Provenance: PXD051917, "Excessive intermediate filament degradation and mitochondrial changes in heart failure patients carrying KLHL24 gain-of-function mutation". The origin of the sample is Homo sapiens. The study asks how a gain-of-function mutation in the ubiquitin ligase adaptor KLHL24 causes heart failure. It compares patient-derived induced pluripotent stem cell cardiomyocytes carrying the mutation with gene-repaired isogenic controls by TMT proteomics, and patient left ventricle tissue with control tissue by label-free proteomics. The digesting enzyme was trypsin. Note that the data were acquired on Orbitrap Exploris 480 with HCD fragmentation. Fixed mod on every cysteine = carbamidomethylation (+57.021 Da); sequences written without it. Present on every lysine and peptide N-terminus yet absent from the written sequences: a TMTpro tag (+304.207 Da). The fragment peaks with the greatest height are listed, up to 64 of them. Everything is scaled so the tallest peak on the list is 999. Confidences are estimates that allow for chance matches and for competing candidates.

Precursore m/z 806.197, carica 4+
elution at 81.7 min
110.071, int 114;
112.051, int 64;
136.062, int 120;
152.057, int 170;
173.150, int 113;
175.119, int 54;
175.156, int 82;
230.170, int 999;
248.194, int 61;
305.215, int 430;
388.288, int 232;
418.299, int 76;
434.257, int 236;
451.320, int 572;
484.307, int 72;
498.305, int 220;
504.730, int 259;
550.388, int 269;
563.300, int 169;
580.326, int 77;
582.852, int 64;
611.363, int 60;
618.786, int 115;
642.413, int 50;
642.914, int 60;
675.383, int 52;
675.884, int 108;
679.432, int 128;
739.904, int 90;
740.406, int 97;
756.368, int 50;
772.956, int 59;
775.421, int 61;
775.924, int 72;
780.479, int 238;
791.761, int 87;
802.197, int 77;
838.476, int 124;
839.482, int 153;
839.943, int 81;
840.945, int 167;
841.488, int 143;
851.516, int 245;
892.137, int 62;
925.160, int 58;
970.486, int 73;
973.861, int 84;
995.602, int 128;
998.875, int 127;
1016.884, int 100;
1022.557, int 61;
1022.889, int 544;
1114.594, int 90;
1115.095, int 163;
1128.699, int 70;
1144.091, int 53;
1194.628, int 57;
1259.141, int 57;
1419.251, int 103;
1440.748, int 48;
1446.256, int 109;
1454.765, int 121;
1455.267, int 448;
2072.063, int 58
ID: EEKPAGEEAEMEKATEVK (99%)
Modifications: only the fixed ones
Formula: C115[13C]28H237N25[15N]8O46S
Monoisotopic mass: 3220.7643 Da
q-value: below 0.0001
Protein: CapZ-interacting protein (RCSD1, Q6JBY9)
Position in protein: 301-318
Taxon: Homo sapiens
Measured neutral mass: 3220.759 Da
Peaks accounted for: y(1) = 451.320, whole tag = 305.215, y(2) = 550.388, y(5) = 851.516, y(4) = 780.479, b(1) = 434.257, b(3)(2+) = 498.305, b(2) = 563.300, b(3) = 995.602, y(3) = 679.432, b(8)(2+)+i = 740.406, b(8)(2+) = 739.904, b(10)(2+) = 839.943, b(9)(2+)+i = 775.924, b(9)(2+) = 775.421, y(6)(2+)+i = 642.914, b(7)(2+) = 675.383, y(6)(2+) = 642.413